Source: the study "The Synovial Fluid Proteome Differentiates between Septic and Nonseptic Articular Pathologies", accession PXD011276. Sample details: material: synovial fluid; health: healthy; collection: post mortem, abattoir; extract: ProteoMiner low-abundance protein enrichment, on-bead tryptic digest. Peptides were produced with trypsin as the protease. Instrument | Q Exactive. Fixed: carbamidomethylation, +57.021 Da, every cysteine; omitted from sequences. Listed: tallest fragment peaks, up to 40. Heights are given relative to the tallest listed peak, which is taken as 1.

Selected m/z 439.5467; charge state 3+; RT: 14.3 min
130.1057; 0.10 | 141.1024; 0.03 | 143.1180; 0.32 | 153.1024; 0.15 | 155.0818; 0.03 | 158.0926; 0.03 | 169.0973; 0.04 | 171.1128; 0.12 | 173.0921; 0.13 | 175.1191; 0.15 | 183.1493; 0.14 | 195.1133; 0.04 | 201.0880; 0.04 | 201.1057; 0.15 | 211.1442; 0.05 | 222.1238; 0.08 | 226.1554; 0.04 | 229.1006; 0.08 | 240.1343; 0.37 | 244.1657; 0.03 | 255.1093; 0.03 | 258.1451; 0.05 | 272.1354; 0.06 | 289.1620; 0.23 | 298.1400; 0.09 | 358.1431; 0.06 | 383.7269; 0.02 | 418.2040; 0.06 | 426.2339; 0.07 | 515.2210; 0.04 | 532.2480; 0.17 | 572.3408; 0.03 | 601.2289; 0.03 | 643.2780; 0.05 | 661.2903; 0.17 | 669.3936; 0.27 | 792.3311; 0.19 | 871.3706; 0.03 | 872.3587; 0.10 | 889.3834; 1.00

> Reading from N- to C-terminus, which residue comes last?
Arginine (R).

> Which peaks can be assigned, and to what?
* 175.1191 = y1 +R
* 289.1620 = y2 +N
* 418.2040 = y3 +E
* 532.2480 = y4 +N
* 661.2903 = y5 +E
* 792.3311 = y6 +M
* 889.3834 = y7 +P
* 171.1128 = b2 +VA
* 158.0926 = y1-NH3
* 272.1354 = y2-NH3
* 515.2210 = y4-NH3
* 643.2780 = y5-H2O
* 871.3706 = y7-H2O
* 872.3587 = y7-NH3
* 153.1024 = b2-H2O
* 143.1180 = a2
* 173.0921 = int AE-CO
* 201.0880 = int AE
* 201.1057 = int PM-CO
* 226.1554 = int KP
* 229.1006 = int PM
* 240.1343 = int EK-H2O
* 258.1451 = int EK
* 358.1431 = int PME
* 426.2339 = int AEKP
* 601.2289 = int PMENE

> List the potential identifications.
  VAEKPMENENR (0.99)